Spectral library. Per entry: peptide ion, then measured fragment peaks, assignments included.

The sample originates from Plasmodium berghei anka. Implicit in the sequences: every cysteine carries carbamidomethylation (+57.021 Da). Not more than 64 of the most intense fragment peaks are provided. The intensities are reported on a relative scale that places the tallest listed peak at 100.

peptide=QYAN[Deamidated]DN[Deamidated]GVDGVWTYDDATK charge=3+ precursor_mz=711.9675
<peaks>
159.091, 58 [immonium W]
187.086, 6
226.118, 9
230.150, 14 [y2-H2O]
237.123, 8
244.129, 6
247.107, 7
248.160, 57 [y2]
256.202, 6
264.134, 9 [a2]
272.124, 8 [internal N[Deamidated]GV]
276.171, 7
279.097, 6 [internal YD]
284.196, 7
288.118, 6 [internal DAT]
288.134, 5 [internal WT]
292.129, 5 [b2]
301.187, 7 [y3-H2O]
302.098, 8 [internal AN[Deamidated]D]
315.129, 4
319.197, 48 [y3]
335.124, 4
346.139, 5 [b3-NH3]
385.136, 10
387.151, 4 [internal DN[Deamidated]GV]
394.124, 45 [internal YDD]
403.145, 8 [internal DDAT]
409.669, 5
416.214, 7 [y4-H2O]
434.224, 79 [y4]
437.167, 6
460.184, 5 [b4-H2O]
465.161, 21 [internal YAN[Deamidated]D]
491.711, 13 [y8-NH3++]
502.181, 4
521.190, 7
538.214, 8
548.199, 16
549.251, 33 [y5]
566.209, 21
566.369, 5
575.210, 8 [b5-H2O]
633.287, 4
690.230, 5 [b6-H2O]
694.304, 40 [y6-H2O]
747.260, 16 [b7-H2O]
748.251, 4 [b7-H2O isotope]
765.271, 17 [b7]
795.352, 5 [y7-H2O]
813.363, 75 [y7]
818.330, 5
846.329, 8 [b8-H2O]
961.361, 7 [b9-H2O]
981.433, 14 [y8-H2O]
995.428, 5
999.441, 100 [y8]
1018.375, 13 [b10-H2O]
1036.386, 19 [b10]
1117.448, 5 [b11-H2O]
1120.515, 10
1135.453, 6 [b11]
1155.530, 7 [y10]
1253.559, 5
1270.555, 11 [y11]
</peaks>
Estimated probability: 90%
Next best: Q[Deamidated]YANDN[Deamidated]GVDGVWTYDDATK, 5%